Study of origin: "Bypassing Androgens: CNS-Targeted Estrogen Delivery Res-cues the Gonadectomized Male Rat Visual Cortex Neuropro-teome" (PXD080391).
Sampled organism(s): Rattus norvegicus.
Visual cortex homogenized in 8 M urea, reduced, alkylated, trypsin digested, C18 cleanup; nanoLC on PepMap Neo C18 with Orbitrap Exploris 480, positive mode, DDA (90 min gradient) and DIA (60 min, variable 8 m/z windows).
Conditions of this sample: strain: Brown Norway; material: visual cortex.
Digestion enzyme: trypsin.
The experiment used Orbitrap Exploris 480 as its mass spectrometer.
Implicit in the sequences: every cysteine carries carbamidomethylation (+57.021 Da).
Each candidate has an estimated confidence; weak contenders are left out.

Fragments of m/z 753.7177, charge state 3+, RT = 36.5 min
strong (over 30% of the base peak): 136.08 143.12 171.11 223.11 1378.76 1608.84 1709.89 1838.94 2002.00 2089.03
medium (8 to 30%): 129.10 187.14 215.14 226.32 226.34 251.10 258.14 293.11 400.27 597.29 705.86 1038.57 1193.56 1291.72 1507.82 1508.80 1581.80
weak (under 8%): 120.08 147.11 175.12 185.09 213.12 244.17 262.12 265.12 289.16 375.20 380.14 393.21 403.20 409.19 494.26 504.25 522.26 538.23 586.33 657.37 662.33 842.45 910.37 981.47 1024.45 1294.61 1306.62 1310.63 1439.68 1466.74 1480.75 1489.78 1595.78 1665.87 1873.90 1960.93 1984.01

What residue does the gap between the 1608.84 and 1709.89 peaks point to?
gap=101.05; residue=threonine (T); residue mass=101.05

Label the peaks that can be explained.
147.11 y(1) | 244.17 y(2) | 400.27 y(3) | 586.33 y(5) | 657.37 y(6) | 393.21 y(7)++ | 842.45 y(8) | 1038.57 y(10) | 1291.72 y(12) | 1378.76 y(13) | 1608.84 y(15) | 1709.89 y(16) | 1838.94 y(17) | 2002.00 y(18) | 2089.03 y(19) | 171.11 b(2) | 258.14 b(3) | 129.10 y(1)-H2O | 1489.78 y(14)-H2O | 403.20 b(4)-H2O | 143.12 a(2) | 185.09 internal SP | 223.11 internal SY-CO | 251.10 internal SY | 265.12 internal YE-CO | 293.11 internal YE | 380.14 internal SYE | 136.08 Imm-Y

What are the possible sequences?
GLSYETTESPRPVGQAADRPK (99%)

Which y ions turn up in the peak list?
y1, y2, y3, y5, y6, y7, y8, y10, y12, y13, y15, y16, y17, y18 and y19.